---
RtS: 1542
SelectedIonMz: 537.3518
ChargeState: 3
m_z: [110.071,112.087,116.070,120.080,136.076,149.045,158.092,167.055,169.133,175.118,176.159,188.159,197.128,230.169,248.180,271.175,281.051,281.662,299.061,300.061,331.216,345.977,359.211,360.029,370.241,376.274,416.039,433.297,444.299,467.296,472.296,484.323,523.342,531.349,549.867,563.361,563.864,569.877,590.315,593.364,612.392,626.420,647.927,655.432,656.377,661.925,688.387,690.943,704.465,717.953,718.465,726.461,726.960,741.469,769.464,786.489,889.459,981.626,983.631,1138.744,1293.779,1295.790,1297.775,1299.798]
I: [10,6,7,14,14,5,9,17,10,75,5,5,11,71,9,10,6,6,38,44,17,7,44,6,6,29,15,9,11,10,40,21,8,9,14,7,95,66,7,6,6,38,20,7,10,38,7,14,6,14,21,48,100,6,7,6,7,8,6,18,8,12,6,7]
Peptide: [TMT6plex]-ELPSLK[TMT6plex]PVLR - 99%
Mods: a TMT 6/10/11-plex tag on the N-terminus and a TMT 6/10/11-plex tag on K6
Elemental formula: C69[13C]8H134N16[15N]2O18
Precursor mass error: +0.2 ppm
Share of listed intensity explained: 54%
Backbone bonds with an ion: 8 of 9
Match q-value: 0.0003
Residues whose order the peaks leave open: P3-S4
Peak annotations: 563.86: b6++; 175.12: y1; 230.17: tag ion; 569.88: y8++; 359.21: b1; 472.30: b2; 661.93: b8++; 626.42: y9++; 718.47: b9++; 484.32: y4; 1138.74: y8; 331.22: a1; 197.13: int(PV); 444.30: a2; 467.30: y4-NH3; 656.38: b4; 271.18: y2-NH3; 169.13: int(PV-CO); 531.35: precursor-H2O+++; 158.09: y1-NH3; 769.46: b5; 655.43: int(PSLK[TMT6plex]); 612.39: b7++; 112.09: imm(R-NH3); 370.24: y3-NH3; 741.47: a5

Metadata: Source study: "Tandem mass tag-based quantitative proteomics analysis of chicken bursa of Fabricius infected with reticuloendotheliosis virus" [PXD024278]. Organism of origin: Gallus gallus. Sample details: strain: specific-pathogen-free chicken; material: bursa of Fabricius; fraction: 5. Protease used: trypsin. Run on Q Exactive Plus, fragmented with HCD.